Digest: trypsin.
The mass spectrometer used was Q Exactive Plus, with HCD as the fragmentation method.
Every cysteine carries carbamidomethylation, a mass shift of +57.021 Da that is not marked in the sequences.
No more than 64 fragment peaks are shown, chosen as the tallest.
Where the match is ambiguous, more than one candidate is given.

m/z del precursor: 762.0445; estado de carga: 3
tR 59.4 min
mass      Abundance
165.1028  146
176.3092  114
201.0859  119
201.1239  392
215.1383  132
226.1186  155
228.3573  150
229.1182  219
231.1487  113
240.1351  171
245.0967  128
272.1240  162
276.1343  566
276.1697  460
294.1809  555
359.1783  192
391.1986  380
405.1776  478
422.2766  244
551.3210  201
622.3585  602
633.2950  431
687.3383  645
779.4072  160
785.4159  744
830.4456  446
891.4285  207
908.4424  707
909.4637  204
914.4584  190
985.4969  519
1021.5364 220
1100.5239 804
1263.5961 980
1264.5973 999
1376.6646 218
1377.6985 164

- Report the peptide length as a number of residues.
  Residues: 18.

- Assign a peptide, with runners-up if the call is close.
  FKDIFQEIYDAEYAEKFK (99%)

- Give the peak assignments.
  201.0859 -> AE internal | 201.1239 -> DI-28 internal | 229.1182 -> DI internal | 276.1343 -> FQ internal | 276.1697 -> b2 | 294.1809 -> y2 | 391.1986 -> b3 | 405.1776 -> FQE internal | 422.2766 -> y3 | 551.3210 -> y4 | 622.3585 -> y5 | 779.4072 -> b6 | 785.4159 -> y6 | 891.4285 -> b7-17 | 908.4424 -> b7 | 914.4584 -> y7 | 985.4969 -> y8 | 1021.5364 -> b8 | 1100.5239 -> y9 | 1263.5961 -> y10 | 1264.5973 -> y10 iso1 | 1376.6646 -> y11

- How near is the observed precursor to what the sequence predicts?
  The m/z calculates to 762.0439, so the error is +0.8 ppm.

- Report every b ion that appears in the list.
  b2, b3, b6, b7 and b8.